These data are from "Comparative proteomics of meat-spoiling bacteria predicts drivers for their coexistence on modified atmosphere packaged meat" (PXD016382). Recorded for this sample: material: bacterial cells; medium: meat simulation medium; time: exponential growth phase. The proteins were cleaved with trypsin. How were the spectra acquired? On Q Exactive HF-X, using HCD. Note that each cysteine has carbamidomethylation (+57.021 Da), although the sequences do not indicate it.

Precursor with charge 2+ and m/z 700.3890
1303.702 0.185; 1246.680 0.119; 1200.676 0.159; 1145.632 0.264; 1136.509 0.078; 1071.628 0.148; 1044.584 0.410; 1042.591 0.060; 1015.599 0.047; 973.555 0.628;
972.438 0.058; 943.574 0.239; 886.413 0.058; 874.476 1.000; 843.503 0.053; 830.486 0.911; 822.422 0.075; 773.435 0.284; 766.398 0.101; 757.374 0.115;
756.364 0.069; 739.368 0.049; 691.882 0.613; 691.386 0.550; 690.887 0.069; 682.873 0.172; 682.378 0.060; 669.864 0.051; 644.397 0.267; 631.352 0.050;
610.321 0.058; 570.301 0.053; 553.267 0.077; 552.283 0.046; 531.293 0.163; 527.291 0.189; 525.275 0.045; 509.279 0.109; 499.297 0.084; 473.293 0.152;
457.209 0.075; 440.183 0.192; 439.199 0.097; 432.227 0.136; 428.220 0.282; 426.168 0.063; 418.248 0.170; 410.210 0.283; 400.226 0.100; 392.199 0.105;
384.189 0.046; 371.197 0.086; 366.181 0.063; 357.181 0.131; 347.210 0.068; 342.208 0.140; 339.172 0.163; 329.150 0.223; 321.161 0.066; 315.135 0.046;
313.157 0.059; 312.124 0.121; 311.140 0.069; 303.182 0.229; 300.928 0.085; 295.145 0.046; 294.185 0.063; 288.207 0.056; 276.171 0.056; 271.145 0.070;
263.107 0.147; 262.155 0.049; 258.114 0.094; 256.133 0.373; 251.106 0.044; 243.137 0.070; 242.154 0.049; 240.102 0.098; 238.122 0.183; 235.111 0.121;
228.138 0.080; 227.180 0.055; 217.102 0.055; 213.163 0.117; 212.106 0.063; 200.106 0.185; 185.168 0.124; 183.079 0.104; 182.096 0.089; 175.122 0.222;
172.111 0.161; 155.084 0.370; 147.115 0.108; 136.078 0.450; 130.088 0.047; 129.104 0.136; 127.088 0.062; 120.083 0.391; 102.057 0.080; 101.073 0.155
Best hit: QAEQIGELIAATR
P(correct): 99%
Calculated monoisotopic mass: 1398.7467 Da
Error: +12.0 ppm
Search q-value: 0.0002
From protein: Tryptophan synthase alpha chain (trpA, A0A2X0QID5)
Species: Brochothrix thermosphacta
Neutral mass: 1398.763 Da
Residues whose order the peaks leave open: Q1-A2, G6-E7
Labelled peaks: y1 175.122, y2 276.171, y3 347.210, y4 418.248, y8 830.486, y9 943.574, y10 1071.628, y11 1200.676, b2 200.106, b3 329.150, b4 457.209, b5 570.301, b7 756.364, b2-H2O 182.096, b2-NH3 183.079, b3-H2O 311.140, b3-NH3 312.124, b4-H2O 439.199, b4-NH3 440.183, b5-H2O 552.283, b5-NH3 553.267, a1 101.073, a2 172.111, precursor-H2O 2+ 691.386, precursor-NH3 2+ 691.882, internal-EQI 371.197, internal-EQIG 428.220, immonium E 102.057